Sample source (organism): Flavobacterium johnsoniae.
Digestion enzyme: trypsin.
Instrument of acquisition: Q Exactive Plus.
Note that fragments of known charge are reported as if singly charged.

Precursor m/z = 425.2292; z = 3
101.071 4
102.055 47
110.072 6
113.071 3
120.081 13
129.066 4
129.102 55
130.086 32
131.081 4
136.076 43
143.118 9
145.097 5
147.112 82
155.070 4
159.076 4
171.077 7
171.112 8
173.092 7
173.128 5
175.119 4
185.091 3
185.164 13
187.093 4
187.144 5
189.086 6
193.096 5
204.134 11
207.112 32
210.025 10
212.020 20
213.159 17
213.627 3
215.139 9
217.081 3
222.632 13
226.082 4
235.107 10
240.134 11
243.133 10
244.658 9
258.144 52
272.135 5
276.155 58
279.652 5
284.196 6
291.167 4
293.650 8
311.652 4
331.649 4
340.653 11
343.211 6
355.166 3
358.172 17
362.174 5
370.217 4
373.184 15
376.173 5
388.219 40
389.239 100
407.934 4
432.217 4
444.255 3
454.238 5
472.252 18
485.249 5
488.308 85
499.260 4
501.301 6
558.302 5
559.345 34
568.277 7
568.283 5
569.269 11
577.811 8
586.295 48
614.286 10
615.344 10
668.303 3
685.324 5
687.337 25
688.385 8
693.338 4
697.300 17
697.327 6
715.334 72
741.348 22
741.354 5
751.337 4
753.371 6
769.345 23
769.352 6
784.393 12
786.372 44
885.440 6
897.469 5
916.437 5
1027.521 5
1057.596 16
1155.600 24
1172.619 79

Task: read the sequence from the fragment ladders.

Taking the precursor at m/z 425.2292 with its charge of 3+, we get a neutral mass of 1272.666 Da.

y series | from C-terminus | start H2O + H+ (19.018):
y1 147.112: +128.094 = K
y2 276.155: +129.043 = E
y3 389.239: +113.084 = L/I
y4 488.308: +99.069 = V
y5 559.345: +71.037 = A
y6 688.385: +129.040 = E
y? 1057.596: +369.211 = an unresolved gap
y? 1172.619: +115.023 = D
Last y ion to whole peptide (MH+): 101.05 = T

The b ladder begins at 1.007 (a proton) and is read from the N-terminus:
b2 217.081: +216.074 = a gap that fits C + L/I, or D + T, or E + S (order open)
b3 373.184: +156.103 = R
b4 472.252: +99.068 = V
b5 586.295: +114.043 = N
b6 715.334: +129.039 = E
b7 786.372: +71.038 = A
b8 885.440: +99.068 = V
Taking water and the last b ion from MH+ leaves 370.22 = an unresolved gap

Spectrum assigned to TDRVNEAVLEK (calc. 1272.667 Da). The ladders do not distinguish L from I.

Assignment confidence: near certain, 99%
Peaks accounted for: imm E 102.055 | y1-H2O 129.102 | y1-NH3 130.086 | int(AV-CO) 143.118 | y1 147.112 | int(AV) 171.112 | int(VL-CO) 185.164 | b3++ 187.093 | a2 189.086 | int(VL) 213.159 | int(LE-CO) 215.139 | b2 217.081 | int(LE) 243.133 | y4++ 244.658 | y2-H2O 258.144 | int(DR) 272.135 | y2 276.155 | int(AVL) 284.196 | b5++ 293.650 | b3-H2O 355.166 | b6++ 358.172 | int(RVN) 370.217 | b3 373.184 | y3 389.239 | a4 444.255 | b4-H2O 454.238 | b4 472.252 | int(DRVN) 485.249 | y4 488.308 | int(RVNE) 499.260 | a5 558.302 | y5 559.345 | b5-H2O 568.283 | b5-NH3 569.269 | y10-H2O++ 577.811 | b5 586.295 | a6 687.337 | y6 688.385 | b6-H2O 697.327 | b6 715.334 | b7-NH3 769.345 | b7 786.372 | b8 885.440 | y9 1057.596 | y10-NH3 1155.600 | y10 1172.619